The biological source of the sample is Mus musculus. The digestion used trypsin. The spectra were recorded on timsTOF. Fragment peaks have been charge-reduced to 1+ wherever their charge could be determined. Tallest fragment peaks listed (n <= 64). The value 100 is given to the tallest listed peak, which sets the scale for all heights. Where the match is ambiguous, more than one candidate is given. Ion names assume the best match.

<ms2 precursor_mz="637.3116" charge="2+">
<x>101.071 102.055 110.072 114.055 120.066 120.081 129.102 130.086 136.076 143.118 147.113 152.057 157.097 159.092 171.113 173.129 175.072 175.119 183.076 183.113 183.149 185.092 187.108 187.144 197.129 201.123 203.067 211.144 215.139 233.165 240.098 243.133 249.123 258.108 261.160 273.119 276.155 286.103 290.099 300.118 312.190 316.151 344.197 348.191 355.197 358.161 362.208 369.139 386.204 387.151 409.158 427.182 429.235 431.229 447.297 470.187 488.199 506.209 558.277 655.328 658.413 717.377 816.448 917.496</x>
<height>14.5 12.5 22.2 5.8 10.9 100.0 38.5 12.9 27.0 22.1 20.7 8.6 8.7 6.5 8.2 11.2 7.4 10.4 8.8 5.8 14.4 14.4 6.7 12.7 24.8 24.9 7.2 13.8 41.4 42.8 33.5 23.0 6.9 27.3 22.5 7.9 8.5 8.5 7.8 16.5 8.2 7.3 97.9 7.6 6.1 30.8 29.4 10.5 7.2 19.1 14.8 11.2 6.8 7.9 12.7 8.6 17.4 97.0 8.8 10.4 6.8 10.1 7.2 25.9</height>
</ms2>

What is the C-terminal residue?
T, that is, threonine.

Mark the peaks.
- 506.209: y(5)
- 215.139: a(2)
- 358.161: b(3)
- 243.133: b(2)
- 387.151: internal PSDS
- 488.199: y(5)-H2O
- 300.118: internal PSD
- 409.158: y(4)
- 102.055: y(1)-H2O
- 120.066: y(1)
- 655.328: b(6)
- 558.277: b(5)
- 312.190: internal TPI
- 290.099: internal SDS
- 316.151: internal DVT

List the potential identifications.
IEDVTPIPSDST (near certain, 99%)